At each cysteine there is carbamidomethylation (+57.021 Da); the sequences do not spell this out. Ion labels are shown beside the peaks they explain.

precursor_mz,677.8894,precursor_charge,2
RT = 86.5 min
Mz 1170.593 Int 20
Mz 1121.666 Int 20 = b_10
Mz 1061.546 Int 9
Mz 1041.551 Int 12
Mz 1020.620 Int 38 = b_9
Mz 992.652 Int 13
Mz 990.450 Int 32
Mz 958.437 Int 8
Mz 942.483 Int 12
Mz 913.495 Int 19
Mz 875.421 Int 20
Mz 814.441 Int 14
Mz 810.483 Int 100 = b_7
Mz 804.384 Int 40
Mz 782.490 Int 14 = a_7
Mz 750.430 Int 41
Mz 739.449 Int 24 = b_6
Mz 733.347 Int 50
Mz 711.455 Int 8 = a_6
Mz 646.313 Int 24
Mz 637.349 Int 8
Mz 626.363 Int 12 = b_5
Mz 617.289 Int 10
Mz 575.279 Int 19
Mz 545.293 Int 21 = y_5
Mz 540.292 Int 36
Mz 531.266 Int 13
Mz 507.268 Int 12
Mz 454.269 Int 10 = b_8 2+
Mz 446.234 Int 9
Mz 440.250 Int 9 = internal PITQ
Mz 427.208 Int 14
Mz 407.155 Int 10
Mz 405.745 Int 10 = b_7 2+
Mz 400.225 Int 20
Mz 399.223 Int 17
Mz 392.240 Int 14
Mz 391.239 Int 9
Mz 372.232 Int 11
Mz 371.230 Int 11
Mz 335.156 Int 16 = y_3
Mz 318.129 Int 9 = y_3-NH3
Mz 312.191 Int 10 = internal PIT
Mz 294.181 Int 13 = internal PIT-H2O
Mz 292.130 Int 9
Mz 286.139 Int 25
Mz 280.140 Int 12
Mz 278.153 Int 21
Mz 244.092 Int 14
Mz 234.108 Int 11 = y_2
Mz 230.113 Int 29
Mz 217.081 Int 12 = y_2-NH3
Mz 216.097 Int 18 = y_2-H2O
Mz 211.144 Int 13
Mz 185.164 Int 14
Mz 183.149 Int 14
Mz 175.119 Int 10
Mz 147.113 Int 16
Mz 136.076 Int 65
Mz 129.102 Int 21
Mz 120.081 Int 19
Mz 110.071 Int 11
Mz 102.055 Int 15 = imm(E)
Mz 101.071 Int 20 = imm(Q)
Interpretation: RVEIQIAPITQS
Assignment confidence: high, 99%
Precursor mass error: +1.9 ppm
Intensity explained: 32%
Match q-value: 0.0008
Source protein: OmpA family outer membrane protein (RL3267, Q1ME71)
Organism: Rhizobium johnstonii
Order taken from the database: R1-Q5, Q11-S12
Another precursor seems to contribute: AAHFLPLYQDAASAEEAAR (3+, m/z 677.67): 175.119 -> y_1 | 280.140 -> b_3 | 427.208 -> b_4 | 446.234 -> y_4 | 540.292 -> b_5 | 575.279 -> y_5 | 637.349 -> b_6 | 646.313 -> y_6 | 733.347 -> y_7 | 750.430 -> b_7 | 804.384 -> y_8 | 875.421 -> y_9 | 913.495 -> b_8 | 990.450 -> y_10 | 1041.551 -> b_9

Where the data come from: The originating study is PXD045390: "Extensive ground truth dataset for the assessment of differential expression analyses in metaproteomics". The peptides result from digestion with trypsin. Fragmentation: HCD; instrument: Orbitrap Exploris 480.